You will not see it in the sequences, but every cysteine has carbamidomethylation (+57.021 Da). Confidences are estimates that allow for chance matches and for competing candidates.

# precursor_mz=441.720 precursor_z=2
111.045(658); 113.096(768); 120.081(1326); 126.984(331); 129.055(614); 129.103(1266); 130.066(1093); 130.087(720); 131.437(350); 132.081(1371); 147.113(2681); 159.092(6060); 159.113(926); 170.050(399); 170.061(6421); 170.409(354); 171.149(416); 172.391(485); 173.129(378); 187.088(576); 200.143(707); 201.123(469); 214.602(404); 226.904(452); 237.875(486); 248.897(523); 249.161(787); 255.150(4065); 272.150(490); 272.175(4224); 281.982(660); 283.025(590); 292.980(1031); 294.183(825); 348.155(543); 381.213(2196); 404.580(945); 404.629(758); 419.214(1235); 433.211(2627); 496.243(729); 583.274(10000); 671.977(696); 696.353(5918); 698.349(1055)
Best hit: WLSDSFK, probability 0.90
Modified residues: none
Chemical formula: C42H59N9O12
Calculated mass: 881.4283 Da
Explained intensity: 57%
Protein: Mitoguardin 2 (MIGA2, Q7L4E1)
Protein's organism: Homo sapiens
Annotated peaks:
111.045(658) (unknown); 113.096(768) (unknown); 120.081(1326) (imm F); 126.984(331) (unknown); 129.055(614) (unknown); 129.103(1266) (y1-H2O); 130.066(1093) (unknown); 130.087(720) (y1-NH3); 131.437(350) (unknown); 132.081(1371) (unknown); 147.113(2681) (y1); 159.092(6060) (imm W); 159.113(926) (unknown); 170.050(399) (unknown); 170.061(6421) (unknown); 170.409(354) (unknown); 171.149(416) (unknown); 172.391(485) (unknown); 173.129(378) (LS-CO internal); 187.088(576) (unknown); 200.143(707) (unknown); 201.123(469) (LS internal); 214.602(404) (unknown); 226.904(452) (unknown); 237.875(486) (unknown); 248.897(523) (unknown); 249.161(787) (unknown); 255.150(4065) (unknown); 272.150(490) (unknown); 272.175(4224) (a2); 281.982(660) (unknown); 283.025(590) (unknown); 292.980(1031) (unknown); 294.183(825) (y2); 348.155(543) (unknown); 381.213(2196) (y3); 404.580(945) (unknown); 404.629(758) (unknown); 419.214(1235) (unknown); 433.211(2627) (precursor-NH3++); 496.243(729) (y4); 583.274(10000) (y5); 671.977(696) (unknown); 696.353(5918) (y6); 698.349(1055) (unknown)

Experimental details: This one is from Homo sapiens. For digestion, trypsin was used. The spectra were recorded with HCD fragmentation.